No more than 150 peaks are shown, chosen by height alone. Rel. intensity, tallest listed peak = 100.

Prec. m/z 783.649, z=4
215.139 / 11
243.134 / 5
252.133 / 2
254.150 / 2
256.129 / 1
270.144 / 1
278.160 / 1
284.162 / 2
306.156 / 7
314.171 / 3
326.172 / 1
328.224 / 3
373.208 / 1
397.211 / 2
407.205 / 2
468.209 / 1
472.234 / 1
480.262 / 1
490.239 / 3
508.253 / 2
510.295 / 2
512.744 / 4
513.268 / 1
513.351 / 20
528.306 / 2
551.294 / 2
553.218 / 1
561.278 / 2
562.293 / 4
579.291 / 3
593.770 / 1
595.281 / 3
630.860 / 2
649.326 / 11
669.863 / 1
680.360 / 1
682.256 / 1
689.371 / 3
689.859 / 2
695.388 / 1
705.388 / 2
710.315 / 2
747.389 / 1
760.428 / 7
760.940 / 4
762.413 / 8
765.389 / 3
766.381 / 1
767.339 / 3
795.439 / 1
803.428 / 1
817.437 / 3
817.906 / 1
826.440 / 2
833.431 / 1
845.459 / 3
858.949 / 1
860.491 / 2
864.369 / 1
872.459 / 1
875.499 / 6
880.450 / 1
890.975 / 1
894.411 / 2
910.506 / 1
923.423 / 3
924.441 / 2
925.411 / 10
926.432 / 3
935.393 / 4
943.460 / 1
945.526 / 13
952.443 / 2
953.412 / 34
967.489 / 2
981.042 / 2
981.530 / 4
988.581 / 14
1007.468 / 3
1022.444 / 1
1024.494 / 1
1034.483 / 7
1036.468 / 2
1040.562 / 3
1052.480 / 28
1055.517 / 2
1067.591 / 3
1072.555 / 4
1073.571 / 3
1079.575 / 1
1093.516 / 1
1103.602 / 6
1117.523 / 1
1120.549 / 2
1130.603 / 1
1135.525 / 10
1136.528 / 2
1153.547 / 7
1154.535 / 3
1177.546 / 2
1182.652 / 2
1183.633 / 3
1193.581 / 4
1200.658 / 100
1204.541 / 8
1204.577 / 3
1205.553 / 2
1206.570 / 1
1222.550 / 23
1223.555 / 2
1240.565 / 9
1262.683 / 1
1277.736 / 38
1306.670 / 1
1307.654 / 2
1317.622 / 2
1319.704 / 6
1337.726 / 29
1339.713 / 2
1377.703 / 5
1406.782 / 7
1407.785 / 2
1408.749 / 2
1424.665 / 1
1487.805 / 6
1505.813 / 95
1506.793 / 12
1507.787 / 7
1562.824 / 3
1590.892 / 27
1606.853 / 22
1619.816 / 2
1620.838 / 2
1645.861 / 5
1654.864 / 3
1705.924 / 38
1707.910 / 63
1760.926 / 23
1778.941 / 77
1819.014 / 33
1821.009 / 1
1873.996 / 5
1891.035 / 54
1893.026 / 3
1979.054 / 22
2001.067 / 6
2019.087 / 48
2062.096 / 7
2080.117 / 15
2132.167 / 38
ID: GTLEGHN[+0.9840]GWVTSLATTPAHPDLLLSGSRDK, secure, 98%
Modified residues: deamidation on N7; Molecular formula: C136H215N39O46; Calculated monoisotopic mass: 3130.5683 Da; Explained intensity: 57%; Backbone bonds with an ion: 20 of 29; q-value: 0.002; Species: Candida albicans; Neutral mass: 3130.567 Da; Order not shown by the fragments: G1-H6, G26-K30
Fragment ions:
- 215.139: int TL
- 243.134: int LE
- 252.133: int TPA-H2O
- 254.150: b_3-H2O
- 270.144: int TPA
- 306.156: int PAH
- 326.172: int PDL
- 373.208: int TSLA
- 407.205: int TPAH
- 468.209: b_9-H2O++
- 562.293: y_5
- 595.281: b_6
- 649.326: y_6
- 710.315: b_7
- 762.413: y_7
- 767.339: b_8
- 845.459: y_16-H2O++
- 875.499: y_8
- 935.393: b_9-H2O
- 953.412: b_9
- 981.042: y_19-H2O++
- 981.530: y_19-NH3++
- 988.581: y_9
- 1024.494: a_10
- 1034.483: b_10-H2O
- 1040.562: y_20++
- 1052.480: b_10
- 1103.602: y_10
- 1120.549: b_22-NH3++
- 1135.525: b_11-H2O
- 1136.528: b_11-H2O isotope
- 1153.547: b_11
- 1182.652: y_11-H2O
- 1183.633: y_11-NH3
- 1200.658: y_11
- 1222.550: b_12-H2O
- 1223.555: b_12-H2O isotope
- 1240.565: b_12
- 1319.704: y_12-H2O
- 1337.726: y_12
- 1408.749: y_13
- 1424.665: b_14
- 1487.805: y_14-H2O
- 1505.813: y_14
- 1606.853: y_15
- 1707.910: y_16
- 1760.926: y_17-H2O
- 1778.941: y_17
- 1873.996: y_18-H2O
- 1979.054: y_19
- 2062.096: y_20-H2O
- 2080.117: y_20

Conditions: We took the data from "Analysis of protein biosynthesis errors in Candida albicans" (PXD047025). Species of origin: Candida albicans. The sample: strain: T0; genotype: wild type; material: cells; medium: YPD; time: exponential phase (OD 1.0-1.5). Protein digestion was performed with trypsin. The instrument used was Q Exactive.